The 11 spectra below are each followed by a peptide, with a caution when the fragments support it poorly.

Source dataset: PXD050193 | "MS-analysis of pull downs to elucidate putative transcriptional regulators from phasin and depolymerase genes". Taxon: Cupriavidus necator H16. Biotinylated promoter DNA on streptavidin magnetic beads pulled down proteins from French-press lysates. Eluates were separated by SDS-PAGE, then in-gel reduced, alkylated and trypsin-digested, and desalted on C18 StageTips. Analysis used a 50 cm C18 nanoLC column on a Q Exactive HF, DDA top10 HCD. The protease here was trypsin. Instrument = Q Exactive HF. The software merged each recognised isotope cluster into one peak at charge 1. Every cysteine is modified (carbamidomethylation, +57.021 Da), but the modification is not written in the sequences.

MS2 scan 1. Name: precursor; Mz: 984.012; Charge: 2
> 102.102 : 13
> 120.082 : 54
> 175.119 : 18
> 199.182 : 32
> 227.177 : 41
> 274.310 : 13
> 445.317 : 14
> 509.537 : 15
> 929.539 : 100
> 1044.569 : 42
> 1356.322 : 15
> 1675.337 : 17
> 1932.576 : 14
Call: LLFSDM(ox)TVDPTTGAITLR
Certainty: 60%
Lower-ranked matches: none found
Ions assigned: 929.539 is y9 | 120.082 is imm F | 1044.569 is y10 | 227.177 is b2 | 199.182 is a2 | 175.119 is y1

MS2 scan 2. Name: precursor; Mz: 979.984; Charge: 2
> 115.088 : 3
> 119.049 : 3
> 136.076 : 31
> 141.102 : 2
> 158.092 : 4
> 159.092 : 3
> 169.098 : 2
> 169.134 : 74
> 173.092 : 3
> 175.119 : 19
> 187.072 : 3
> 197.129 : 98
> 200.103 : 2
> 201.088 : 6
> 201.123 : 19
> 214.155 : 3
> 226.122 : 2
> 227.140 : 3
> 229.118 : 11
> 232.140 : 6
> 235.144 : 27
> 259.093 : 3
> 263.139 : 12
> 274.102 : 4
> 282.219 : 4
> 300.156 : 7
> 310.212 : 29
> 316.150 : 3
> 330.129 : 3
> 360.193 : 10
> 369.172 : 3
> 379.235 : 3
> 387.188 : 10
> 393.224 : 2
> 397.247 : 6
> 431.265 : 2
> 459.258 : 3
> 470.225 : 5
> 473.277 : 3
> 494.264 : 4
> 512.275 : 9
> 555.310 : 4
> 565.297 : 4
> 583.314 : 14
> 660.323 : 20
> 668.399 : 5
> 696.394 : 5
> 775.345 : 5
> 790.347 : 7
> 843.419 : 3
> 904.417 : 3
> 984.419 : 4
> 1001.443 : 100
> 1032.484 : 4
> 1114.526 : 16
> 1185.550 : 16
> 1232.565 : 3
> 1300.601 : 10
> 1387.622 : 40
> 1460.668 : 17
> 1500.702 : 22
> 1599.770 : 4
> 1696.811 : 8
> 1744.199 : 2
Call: YVPVISDALPEDNWQGR
Certainty: 99%
Lower-ranked matches: none found
Mods: none
Monoisotopic mass: 1957.9534 Da
Ions assigned: 1001.443 is y8 | 197.129 is internal VP | 169.134 is internal VP-CO | 1387.622 is y12 | 136.076 is imm Y | 310.212 is internal PVI | 235.144 is a2 | 1500.702 is y13 | 660.323 is y5 | 175.119 is y1 | 201.123 is internal IS | 1185.550 is y10 | 1114.526 is y9 | 263.139 is b2 | 1300.601 is y11 | 360.193 is b3 | 387.188 is internal ISDA | 512.275 is internal PVISD | 1696.811 is y15 | 300.156 is internal DAL | 232.140 is y2 | 397.247 is internal PVIS | 775.345 is y6 | 984.419 is y8-NH3 | 1599.770 is b14 | 158.092 is y1-NH3 | 274.102 is internal SDA | 159.092 is imm W | 316.150 is internal ISD | 187.072 is internal DA | 459.258 is b4 | 431.265 is a4

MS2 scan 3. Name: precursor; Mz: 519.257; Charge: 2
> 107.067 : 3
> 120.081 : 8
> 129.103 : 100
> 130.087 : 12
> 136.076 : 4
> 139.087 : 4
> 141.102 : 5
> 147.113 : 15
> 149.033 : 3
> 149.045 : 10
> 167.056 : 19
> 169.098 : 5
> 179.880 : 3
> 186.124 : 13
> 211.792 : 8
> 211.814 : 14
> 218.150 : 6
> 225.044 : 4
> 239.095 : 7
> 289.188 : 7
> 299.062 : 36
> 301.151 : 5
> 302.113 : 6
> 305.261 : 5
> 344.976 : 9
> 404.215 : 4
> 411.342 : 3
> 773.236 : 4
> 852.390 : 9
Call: GKDWFDAAK
Certainty: 99%
Lower-ranked matches: none found
Mods: none
Monoisotopic mass: 1036.4978 Da
Ions assigned: 129.103 is y1-H2O | 147.113 is y1 | 186.124 is b2 | 130.087 is y1-NH3 | 852.390 is y7 | 120.081 is imm F | 289.188 is y3 | 218.150 is y2 | 169.098 is b2-NH3 | 301.151 is b3 | 404.215 is y4

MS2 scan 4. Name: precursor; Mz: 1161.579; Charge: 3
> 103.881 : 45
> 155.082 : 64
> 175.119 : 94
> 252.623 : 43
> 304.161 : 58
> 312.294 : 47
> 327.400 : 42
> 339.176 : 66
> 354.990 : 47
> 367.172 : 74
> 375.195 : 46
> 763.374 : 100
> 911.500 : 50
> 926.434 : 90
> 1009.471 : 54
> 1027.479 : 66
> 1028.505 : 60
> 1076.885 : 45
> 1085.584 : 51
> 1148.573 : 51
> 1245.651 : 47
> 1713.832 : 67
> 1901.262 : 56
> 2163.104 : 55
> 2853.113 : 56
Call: TAGHPEYGITPGVETTTGPLGQGITNAVGM(ox)ALAER
Certainty: 60%
Lower-ranked matches: none found
Ions assigned: 763.374 is y7 | 175.119 is y1 | 926.434 is b9 | 367.172 is b4 | 339.176 is a4 | 1027.479 is b10 | 155.082 is b2-H2O | 304.161 is y2 | 1009.471 is b10-H2O | 1148.573 is y11 | 375.195 is y3

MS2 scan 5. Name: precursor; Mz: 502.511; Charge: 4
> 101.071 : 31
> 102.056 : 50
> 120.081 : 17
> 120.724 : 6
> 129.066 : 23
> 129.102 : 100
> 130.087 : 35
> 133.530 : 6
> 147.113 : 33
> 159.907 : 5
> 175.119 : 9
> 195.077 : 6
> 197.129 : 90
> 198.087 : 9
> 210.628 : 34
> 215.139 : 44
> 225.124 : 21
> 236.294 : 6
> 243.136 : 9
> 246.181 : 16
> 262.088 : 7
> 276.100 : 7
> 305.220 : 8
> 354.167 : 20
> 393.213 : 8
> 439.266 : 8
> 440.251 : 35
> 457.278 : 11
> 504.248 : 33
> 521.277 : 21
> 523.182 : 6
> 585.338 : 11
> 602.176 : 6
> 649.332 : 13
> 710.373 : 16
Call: EIELKDKLQNM(ox)GAQM(ox)VK
Certainty: 90%
Lower-ranked matches: none found
Mods: oxidation on M11 and oxidation on M15
Monoisotopic mass: 2006.0176 Da
Ions assigned: 129.102 is y1-H2O | 102.056 is a1 | 215.139 is a2 | 130.087 is y1-NH3 | 147.113 is y1 | 504.248 is y4-NH3 | 101.071 is imm Q | 129.066 is internal GA | 225.124 is b2-H2O | 521.277 is y4 | 354.167 is b3-H2O | 246.181 is y2 | 710.373 is b6-H2O | 649.332 is y6 | 457.278 is y4-CH4SO | 585.338 is y6-CH4SO | 243.136 is b2 | 393.213 is y3 | 276.100 is internal QM(ox)

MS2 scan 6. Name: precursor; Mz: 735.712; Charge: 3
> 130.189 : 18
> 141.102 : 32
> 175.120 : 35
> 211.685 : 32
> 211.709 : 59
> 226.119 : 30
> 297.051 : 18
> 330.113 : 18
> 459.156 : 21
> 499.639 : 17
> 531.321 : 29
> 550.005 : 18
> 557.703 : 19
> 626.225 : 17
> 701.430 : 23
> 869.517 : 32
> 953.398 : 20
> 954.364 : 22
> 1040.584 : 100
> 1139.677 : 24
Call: EAM(ox)EYDVVIVGGGPAGLATAIR
Certainty: 90%
Lower-ranked matches: none found
Mods: oxidation on M3
Monoisotopic mass: 2204.1147 Da
Ions assigned: 1040.584 is y12 | 175.120 is y1 | 869.517 is y9 | 226.119 is internal GPA | 531.321 is y5 | 701.430 is y7 | 459.156 is b4-H2O | 953.398 is b8 | 330.113 is b3-H2O

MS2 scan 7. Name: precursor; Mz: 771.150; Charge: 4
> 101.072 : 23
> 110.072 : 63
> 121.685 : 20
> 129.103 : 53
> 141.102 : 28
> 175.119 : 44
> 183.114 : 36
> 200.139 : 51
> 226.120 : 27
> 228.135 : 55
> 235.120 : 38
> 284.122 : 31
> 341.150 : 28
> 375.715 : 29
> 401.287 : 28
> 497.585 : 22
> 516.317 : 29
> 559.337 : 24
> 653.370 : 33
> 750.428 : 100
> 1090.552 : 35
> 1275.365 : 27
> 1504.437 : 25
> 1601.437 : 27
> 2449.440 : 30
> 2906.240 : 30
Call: QVLVHDGQVVNKGEM(ox)IVEGPADPHDILR
Certainty: 90%
Lower-ranked matches: none found
Mods: oxidation on M15
Monoisotopic mass: 3080.5713 Da
Ions assigned: 750.428 is y6 | 110.072 is imm H | 228.135 is b2 | 200.139 is a2 | 175.119 is y1 | 235.120 is internal PH | 1090.552 is y10 | 653.370 is y5 | 516.317 is y4 | 375.715 is y6++ | 401.287 is y3 | 226.120 is internal GPA | 559.337 is b5-H2O | 101.072 is a1

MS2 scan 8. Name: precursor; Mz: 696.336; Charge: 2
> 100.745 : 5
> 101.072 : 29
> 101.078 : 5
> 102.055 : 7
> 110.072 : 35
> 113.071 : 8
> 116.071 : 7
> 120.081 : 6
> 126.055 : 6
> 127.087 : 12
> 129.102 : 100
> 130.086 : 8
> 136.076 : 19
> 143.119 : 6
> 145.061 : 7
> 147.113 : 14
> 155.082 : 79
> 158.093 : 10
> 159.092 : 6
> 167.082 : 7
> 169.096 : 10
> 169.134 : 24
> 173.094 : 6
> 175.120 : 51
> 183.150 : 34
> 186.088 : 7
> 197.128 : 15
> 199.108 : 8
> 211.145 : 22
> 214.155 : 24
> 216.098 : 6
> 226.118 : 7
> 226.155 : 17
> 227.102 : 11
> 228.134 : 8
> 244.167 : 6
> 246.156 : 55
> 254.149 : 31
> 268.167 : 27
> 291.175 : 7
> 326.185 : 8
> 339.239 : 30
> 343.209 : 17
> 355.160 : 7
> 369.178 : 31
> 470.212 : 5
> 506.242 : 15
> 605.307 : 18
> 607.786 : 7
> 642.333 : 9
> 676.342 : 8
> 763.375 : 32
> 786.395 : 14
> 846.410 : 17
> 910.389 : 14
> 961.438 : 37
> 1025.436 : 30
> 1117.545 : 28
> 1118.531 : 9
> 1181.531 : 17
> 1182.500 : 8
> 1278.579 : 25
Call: LPGVDM(ox)SAVMEAR
Certainty: 99%
Lower-ranked matches: none found
Mods: oxidation on M6
Monoisotopic mass: 1390.6585 Da
Ions assigned: 246.156 is y2 | 175.120 is y1 | 961.438 is y9-CH4SO | 183.150 is a2 | 763.375 is y7 | 369.178 is internal PGVD | 254.149 is internal PGV | 1025.436 is y9 | 268.167 is b3 | 1278.579 is y12 | 211.145 is b2 | 605.307 is y5 | 1181.531 is y11 | 846.410 is y8-CH4SO | 506.242 is y4 | 158.093 is y1-NH3 | 676.342 is y6 | 102.055 is imm E

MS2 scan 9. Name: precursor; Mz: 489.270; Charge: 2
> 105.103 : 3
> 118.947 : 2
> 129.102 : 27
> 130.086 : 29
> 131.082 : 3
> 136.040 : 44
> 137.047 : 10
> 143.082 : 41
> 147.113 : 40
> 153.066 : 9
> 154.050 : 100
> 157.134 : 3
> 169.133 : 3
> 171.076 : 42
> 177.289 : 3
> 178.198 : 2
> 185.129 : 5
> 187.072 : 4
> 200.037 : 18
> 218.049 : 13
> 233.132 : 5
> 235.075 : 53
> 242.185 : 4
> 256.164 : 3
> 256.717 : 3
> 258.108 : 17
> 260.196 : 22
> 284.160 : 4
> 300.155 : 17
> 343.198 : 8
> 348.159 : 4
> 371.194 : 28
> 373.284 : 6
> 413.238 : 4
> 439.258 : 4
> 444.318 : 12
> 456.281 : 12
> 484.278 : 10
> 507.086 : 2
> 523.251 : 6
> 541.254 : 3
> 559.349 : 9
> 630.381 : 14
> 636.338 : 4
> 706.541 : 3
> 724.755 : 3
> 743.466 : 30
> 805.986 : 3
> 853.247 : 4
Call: SM(ox)LADALLK
Certainty: 99%
Lower-ranked matches: none found
Mods: oxidation on M2
Monoisotopic mass: 976.5263 Da
Ions assigned: 235.075 is b2 | 171.076 is b2-CH4SO | 147.113 is y1 | 743.466 is y7 | 130.086 is y1-NH3 | 371.194 is internal LADA | 129.102 is y1-H2O | 260.196 is y2 | 300.155 is internal LAD | 258.108 is internal ADA | 630.381 is y6 | 444.318 is y4 | 559.349 is y5 | 373.284 is y3 | 242.185 is y2-H2O | 348.159 is b3 | 284.160 is b3-CH4SO | 413.238 is internal DALL

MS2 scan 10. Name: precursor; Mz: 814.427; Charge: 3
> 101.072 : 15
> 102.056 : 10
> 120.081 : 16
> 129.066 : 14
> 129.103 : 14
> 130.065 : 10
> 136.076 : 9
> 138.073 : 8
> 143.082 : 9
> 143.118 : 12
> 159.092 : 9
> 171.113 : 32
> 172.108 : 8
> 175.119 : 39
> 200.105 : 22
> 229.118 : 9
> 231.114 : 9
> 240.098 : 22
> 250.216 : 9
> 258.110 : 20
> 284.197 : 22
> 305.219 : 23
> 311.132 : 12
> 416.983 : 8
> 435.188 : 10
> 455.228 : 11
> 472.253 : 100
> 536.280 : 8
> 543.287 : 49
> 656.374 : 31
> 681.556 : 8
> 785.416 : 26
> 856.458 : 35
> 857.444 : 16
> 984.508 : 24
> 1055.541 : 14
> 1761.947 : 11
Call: VAIFTADLAAGVEQAQAELAPAER
Certainty: 90%
Lower-ranked matches: none found
Mods: none
Monoisotopic mass: 2440.2598 Da
Ions assigned: 472.253 is y4 | 543.287 is y5 | 175.119 is y1 | 856.458 is y8 | 171.113 is b2 | 656.374 is y6 | 785.416 is y7 | 984.508 is y9 | 240.098 is internal EQ-H2O | 200.105 is internal QA | 284.197 is b3 | 258.110 is internal EQ | 120.081 is imm F | 101.072 is imm Q | 1055.541 is y10 | 129.066 is internal AG | 143.118 is a2 | 455.228 is y4-NH3 | 435.188 is internal FTAD | 102.056 is imm E | 229.118 is internal DL | 143.082 is internal AA | 172.108 is internal QA-CO

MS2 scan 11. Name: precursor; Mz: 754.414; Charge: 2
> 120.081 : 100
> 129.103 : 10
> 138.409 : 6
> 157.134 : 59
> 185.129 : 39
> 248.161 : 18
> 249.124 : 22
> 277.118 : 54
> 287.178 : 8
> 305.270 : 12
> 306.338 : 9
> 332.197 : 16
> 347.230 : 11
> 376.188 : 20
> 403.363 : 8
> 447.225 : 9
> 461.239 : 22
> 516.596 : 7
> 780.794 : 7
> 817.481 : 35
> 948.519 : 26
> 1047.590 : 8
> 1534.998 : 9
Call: AIFEVMGVTNVVTK
Certainty: 99%
Lower-ranked matches: none found
Mods: none
Monoisotopic mass: 1506.8116 Da
Ions assigned: 120.081 is imm F | 157.134 is a2 | 277.118 is internal FE | 185.129 is b2 | 817.481 is y8 | 948.519 is y9 | 249.124 is internal FE-CO | 461.239 is b4 | 376.188 is internal FEV | 248.161 is y2 | 332.197 is b3 | 347.230 is y3 | 129.103 is y1-H2O | 1047.590 is y10